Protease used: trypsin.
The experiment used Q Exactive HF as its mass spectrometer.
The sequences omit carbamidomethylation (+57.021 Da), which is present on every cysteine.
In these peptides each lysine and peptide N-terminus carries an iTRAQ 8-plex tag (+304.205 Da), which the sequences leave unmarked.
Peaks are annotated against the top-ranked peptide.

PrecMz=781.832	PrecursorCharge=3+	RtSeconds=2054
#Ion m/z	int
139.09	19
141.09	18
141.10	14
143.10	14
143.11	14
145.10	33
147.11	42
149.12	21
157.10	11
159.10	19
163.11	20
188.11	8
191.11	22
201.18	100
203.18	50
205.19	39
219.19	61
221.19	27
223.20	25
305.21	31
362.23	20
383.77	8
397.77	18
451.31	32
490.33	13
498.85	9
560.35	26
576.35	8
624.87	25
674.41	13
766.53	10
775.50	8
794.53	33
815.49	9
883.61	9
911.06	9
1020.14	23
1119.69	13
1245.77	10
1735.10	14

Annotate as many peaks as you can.
451.31 = y1 +K | 883.61 = y2 +K | 498.85 = y3^2 +L | 362.23 = b1 +G | 794.53 = b2 +K | 397.77 = b2^2 | 1119.69 = b5 +PLD | 560.35 = b5^2 | 624.87 = b6^2 +E | 674.41 = b7^2 +V | 490.33 = y3-NH3^2 | 766.53 = a2 | 305.21 = whole tag

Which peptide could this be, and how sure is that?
{"GKPLDEVLKK": "99%"}

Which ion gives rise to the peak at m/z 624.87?
Ion b6^2 is the peak at m/z 624.87: the first 6 residues (GKPLDE), charge 2+.